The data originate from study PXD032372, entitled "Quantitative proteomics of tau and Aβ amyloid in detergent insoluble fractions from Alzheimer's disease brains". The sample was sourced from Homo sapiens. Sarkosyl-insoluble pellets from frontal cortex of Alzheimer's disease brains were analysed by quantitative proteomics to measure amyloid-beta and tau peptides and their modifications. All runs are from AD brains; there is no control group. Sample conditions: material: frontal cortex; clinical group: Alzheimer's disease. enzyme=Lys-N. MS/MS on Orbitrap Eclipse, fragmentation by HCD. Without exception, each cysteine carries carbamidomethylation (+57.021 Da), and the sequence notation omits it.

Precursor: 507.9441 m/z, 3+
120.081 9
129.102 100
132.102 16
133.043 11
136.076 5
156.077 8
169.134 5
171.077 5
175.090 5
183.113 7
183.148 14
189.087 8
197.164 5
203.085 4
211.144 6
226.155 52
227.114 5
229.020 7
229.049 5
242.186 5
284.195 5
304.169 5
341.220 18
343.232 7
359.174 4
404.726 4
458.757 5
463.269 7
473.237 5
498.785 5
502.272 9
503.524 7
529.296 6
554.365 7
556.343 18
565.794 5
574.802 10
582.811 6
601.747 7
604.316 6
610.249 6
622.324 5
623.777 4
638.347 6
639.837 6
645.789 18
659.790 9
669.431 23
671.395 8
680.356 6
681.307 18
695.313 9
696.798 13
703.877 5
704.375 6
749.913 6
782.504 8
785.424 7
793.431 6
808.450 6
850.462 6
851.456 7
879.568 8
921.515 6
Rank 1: unknown
Neutral mass: 1520.810 Da